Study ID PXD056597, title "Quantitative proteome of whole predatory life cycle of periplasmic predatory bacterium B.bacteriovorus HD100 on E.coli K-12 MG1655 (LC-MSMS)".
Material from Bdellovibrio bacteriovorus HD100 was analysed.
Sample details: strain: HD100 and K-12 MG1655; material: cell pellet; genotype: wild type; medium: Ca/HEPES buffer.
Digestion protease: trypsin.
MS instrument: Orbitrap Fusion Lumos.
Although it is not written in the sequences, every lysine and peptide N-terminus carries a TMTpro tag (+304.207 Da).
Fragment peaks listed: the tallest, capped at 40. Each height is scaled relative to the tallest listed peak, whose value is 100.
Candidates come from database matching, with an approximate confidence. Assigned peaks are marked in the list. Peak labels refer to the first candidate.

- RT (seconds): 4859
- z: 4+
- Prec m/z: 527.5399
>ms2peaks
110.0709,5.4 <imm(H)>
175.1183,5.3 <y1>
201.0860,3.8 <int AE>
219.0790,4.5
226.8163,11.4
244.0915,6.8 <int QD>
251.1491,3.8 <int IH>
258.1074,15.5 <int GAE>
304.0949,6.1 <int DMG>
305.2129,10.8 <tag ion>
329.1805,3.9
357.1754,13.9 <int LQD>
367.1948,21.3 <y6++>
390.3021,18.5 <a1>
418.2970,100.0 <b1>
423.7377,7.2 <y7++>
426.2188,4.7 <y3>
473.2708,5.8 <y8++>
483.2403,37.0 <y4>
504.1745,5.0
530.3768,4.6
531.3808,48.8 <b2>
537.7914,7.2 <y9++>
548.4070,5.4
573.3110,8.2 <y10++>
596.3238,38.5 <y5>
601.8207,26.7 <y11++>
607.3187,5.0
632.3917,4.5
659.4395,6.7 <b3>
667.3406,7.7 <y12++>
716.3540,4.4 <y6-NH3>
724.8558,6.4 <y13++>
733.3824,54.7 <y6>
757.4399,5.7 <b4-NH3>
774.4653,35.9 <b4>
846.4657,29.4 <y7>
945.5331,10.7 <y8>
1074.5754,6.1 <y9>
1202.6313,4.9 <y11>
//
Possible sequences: {"ILQDMGAEVIHLGHNR": "99%"}
Modified residues: only the fixed ones
Chemical formula: C85[13C]7H152N26[15N]2O26S
Precursor mass error: -1.1 ppm
Share of listed intensity explained: 93%
Bond coverage: 14 of 15
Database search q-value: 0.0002
Protein: Fused isobutyryl-CoA mutase (icmF, Q6MLZ8)
Location: 31-46
Observed mass: 2106.130 Da
Residues whose order the peaks leave open: H14-N15